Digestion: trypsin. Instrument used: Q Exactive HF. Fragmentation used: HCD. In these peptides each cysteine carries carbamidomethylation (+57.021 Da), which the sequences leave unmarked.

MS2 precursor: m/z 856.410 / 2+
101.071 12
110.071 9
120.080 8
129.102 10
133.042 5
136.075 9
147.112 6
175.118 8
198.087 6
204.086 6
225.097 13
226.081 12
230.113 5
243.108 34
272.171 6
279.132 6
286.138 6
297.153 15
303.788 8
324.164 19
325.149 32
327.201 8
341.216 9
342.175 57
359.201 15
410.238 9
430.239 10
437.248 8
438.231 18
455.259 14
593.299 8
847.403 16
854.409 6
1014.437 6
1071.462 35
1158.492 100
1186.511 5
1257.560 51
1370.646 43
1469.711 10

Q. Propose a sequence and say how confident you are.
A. QNVLVSGCNFYASPR - firm, 99%

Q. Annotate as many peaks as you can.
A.
y1+ 175.118
y2+ 272.171
y3+ 359.201
y4+ 430.239
y5+ 593.299
y7+ 854.409
y8+ 1014.437
y9+ 1071.462
y10+ 1158.492
y11+ 1257.560
y12+ 1370.646
y13+ 1469.711
b2+ 243.108
b3+ 342.175
b4+ 455.259
b2-H2O+ 225.097
b2-NH3+ 226.081
b3-H2O+ 324.164
b3-NH3+ 325.149
b4-H2O+ 437.248
b4-NH3+ 438.231
a1+ 101.071
parent-H2O++ 847.403
NVL internal 327.201
imm(F) 120.080
imm(C(cam)) 133.042
imm(Y) 136.075